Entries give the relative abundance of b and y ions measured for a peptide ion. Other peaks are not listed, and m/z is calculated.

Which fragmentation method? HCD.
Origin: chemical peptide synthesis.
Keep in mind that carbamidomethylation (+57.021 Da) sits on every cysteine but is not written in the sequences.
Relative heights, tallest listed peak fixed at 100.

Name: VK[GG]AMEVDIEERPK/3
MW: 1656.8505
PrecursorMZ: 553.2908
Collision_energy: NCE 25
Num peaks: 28
147.113 4 y(1)
200.637 3 y(3)++
244.166 9 y(2)
265.158 5 y(4)++
329.680 7 y(5)++
337.171 8 b(5)++
342.214 13 b(2)
386.222 47 y(6)++
400.267 9 y(3)
413.251 5 b(3)
443.735 31 y(7)++
444.218 22 b(7)++
493.269 14 y(8)++
529.309 37 y(4)
544.291 14 b(4)
557.791 6 y(9)++
623.311 12 y(10)++
658.352 93 y(5)
658.829 100 y(11)++
673.334 54 b(5)
707.853 11 b(11)++
771.436 29 y(6)
772.402 37 b(6)
779.898 30 y(12)++
886.463 43 y(7)
887.429 86 b(7)
985.531 5 y(8)
1000.513 7 b(8)

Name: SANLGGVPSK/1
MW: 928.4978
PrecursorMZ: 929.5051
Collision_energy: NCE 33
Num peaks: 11
147.113 11 y(1)
234.145 11 y(2)
273.119 16 b(3)
331.198 100 y(3)
386.203 6 b(4)
430.266 8 y(4)
487.287 6 y(5)
500.246 16 b(6)
544.309 14 y(6)
599.315 14 b(7)
657.393 6 y(7)

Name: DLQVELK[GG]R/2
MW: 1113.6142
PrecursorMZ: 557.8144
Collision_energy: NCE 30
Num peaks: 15
175.119 9 y(1)
229.118 27 b(2)
330.195 2 y(4)++
357.177 36 b(3)
379.730 1 y(5)++
417.257 13 y(2)
443.759 8 y(6)++
456.245 7 b(4)
500.301 2 y(7)++
530.341 25 y(3)
585.288 3 b(5)
659.383 75 y(4)
698.372 1 b(6)
758.452 100 y(5)
886.510 36 y(6)

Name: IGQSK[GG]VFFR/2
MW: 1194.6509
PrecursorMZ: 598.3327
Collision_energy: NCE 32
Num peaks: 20
171.113 11 b(2)
175.119 21 y(1)
299.171 13 b(3)
322.187 24 y(2)
386.203 3 b(4)
405.735 2 y(5)++
449.251 11 y(6)++
469.256 51 y(3)
511.277 2 b(8)++
513.280 11 y(7)++
541.791 29 y(8)++
568.324 50 y(4)
628.341 4 b(5)
727.410 4 b(6)
810.462 34 y(5)
874.478 2 b(7)
897.494 100 y(6)
1021.547 2 b(8)
1025.553 16 y(7)
1082.574 57 y(8)

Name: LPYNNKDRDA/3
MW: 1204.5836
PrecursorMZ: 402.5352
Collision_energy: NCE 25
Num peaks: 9
361.183 2 y(3)
416.699 4 y(7)++
476.210 4 y(4)
498.231 19 y(8)++
546.757 100 y(9)++
604.305 2 y(5)
718.348 3 y(6)
832.391 7 y(7)
995.454 2 y(8)

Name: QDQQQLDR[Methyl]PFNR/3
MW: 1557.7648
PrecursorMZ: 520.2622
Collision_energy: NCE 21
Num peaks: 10
244.093 14 b(2)
352.204 23 y(5)++
372.151 14 b(3)
409.717 56 y(6)++
466.259 100 y(7)++
500.210 5 b(4)
530.288 95 y(8)++
594.318 71 y(9)++
658.347 43 y(10)++
715.860 27 y(11)++

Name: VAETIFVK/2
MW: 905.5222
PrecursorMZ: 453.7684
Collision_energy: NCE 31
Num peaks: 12
147.113 20 y(1)
171.113 64 b(2)
246.181 25 y(2)
300.155 4 b(3)
393.250 53 y(3)
401.203 2 b(4)
506.334 15 y(4)
514.287 2 b(5)
607.381 37 y(5)
661.356 3 b(6)
736.424 81 y(6)
807.461 100 y(7)

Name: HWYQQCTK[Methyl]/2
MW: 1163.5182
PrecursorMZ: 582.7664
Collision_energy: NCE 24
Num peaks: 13
161.128 3 y(1)
262.176 2 y(2)
324.146 62 b(2)
422.207 3 y(3)
487.209 5 b(3)
514.237 20 y(7)++
550.265 6 y(4)
615.267 2 b(4)
678.324 16 y(5)
743.326 1 b(5)
841.387 100 y(6)
1004.404 2 b(7)
1027.467 63 y(7)

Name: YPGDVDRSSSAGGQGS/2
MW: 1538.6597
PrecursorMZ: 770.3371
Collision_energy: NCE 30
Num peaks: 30
106.050 3 y(1)
163.071 7 y(2)
261.123 19 b(2)
291.130 9 y(3)
348.151 5 y(4)
405.173 12 y(5)
433.172 13 b(4)
476.210 7 y(6)
532.240 6 b(5)
568.254 5 b(11)++
596.765 6 b(12)++
625.276 13 b(13)++
647.267 6 b(6)
688.805 78 y(15)++
689.305 100 b(14)++
717.816 20 b(15)++
803.368 10 b(7)
890.400 6 b(8)
893.407 9 y(10)
977.432 9 b(9)
1008.434 14 y(11)
1064.464 12 b(10)
1107.503 22 y(12)
1135.501 23 b(11)
1192.523 17 b(12)
1222.529 7 y(13)
1249.544 21 b(13)
1279.551 33 y(14)
1376.604 7 y(15)
1377.603 8 b(14)

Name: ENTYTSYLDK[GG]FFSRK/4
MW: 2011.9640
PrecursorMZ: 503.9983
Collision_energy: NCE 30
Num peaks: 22
147.113 4 y(1)
244.093 5 b(2)
303.214 3 y(2)
342.695 2 y(5)++
345.140 7 b(3)
385.549 4 y(8)+++
390.246 10 y(3)
439.903 7 y(9)+++
463.764 23 y(6)++
502.596 2 y(11)+++
508.204 2 b(4)
521.277 66 y(7)++
537.314 16 y(4)
577.819 100 y(8)++
659.351 56 y(9)++
684.383 20 y(5)
702.867 51 y(10)++
753.391 28 y(11)++
834.923 3 y(12)++
926.521 5 y(6)
1041.548 7 y(7)
1154.632 3 y(8)

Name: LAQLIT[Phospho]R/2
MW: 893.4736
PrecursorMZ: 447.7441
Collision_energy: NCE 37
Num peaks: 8
175.119 94 y(1)
185.128 100 b(2)
313.187 63 b(3)
356.133 7 y(2)
426.271 5 b(4)
469.217 3 y(3)
582.301 21 y(4)
781.397 14 y(6)

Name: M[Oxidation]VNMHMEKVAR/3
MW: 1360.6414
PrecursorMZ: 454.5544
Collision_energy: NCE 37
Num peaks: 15
175.119 86 y(1)
246.156 26 y(2)
247.111 2 b(2)
345.224 45 y(3)
361.154 5 b(3)
367.205 5 y(6)++
435.734 62 y(7)++
473.319 60 y(4)
492.194 23 b(4)
501.255 17 y(8)++
558.276 9 y(9)++
602.362 81 y(5)
733.403 100 y(6)
870.461 34 y(7)
1001.502 3 y(8)